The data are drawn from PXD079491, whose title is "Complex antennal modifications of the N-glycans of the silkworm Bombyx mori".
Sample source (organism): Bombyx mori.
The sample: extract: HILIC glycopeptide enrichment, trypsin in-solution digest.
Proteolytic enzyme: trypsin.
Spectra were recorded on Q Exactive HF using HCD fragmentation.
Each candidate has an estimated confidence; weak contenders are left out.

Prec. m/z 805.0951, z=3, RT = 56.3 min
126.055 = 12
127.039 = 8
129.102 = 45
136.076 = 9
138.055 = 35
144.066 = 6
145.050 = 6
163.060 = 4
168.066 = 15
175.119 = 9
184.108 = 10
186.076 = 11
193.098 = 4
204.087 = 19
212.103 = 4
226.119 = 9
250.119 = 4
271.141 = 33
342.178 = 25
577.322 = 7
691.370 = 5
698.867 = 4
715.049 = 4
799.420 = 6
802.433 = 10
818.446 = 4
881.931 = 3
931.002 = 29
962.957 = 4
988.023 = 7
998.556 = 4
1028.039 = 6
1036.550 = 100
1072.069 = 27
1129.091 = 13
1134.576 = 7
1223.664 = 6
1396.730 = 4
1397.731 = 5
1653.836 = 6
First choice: [Carbamidomethyl]-VNAPNPQQQRPGAPVPQPPAHR (80%)
Observed mass: 2412.263 Da
Matched peaks:
* 175.119 = y1
* 577.322 = y5
* 802.433 = y7
* 998.556 = y9
* 1223.664 = y12
* 818.446 = y15++
* 931.002 = y17++
* 988.023 = y18++
* 1036.550 = y19++
* 691.370 = y19+++
* 1072.069 = y20++
* 715.049 = y20+++
* 1129.091 = y21++
* 271.141 = b2
* 342.178 = b3
* 1028.039 = y19-NH3++
* 129.102 = a1
* 799.420 = parent-NH3+++
* 184.108 = int(PN-CO)
* 212.103 = int(PN)
* 226.119 = int(PQ)